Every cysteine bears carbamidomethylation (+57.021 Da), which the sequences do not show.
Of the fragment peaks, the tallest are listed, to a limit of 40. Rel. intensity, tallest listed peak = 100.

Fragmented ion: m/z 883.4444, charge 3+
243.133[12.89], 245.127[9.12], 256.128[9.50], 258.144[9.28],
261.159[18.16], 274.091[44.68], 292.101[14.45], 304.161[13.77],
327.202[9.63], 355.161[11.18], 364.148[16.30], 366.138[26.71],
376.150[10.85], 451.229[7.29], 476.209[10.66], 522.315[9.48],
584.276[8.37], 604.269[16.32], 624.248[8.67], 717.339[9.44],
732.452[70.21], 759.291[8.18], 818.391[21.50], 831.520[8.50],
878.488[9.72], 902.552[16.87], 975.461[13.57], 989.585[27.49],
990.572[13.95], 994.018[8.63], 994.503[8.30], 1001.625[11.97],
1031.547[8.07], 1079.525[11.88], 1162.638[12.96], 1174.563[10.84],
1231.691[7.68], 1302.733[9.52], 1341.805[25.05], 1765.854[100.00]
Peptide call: unassigned
Observed mass: 2647.311 Da

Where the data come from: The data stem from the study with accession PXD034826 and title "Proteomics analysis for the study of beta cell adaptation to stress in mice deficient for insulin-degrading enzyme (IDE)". The sample was taken from Mus musculus. Sample details: strain: NOD; material: pancreatic islets. Protein cleavage by trypsin. Instrument: timsTOF. Fragment m/z values are singly charged equivalents where a charge could be assigned, and as recorded otherwise.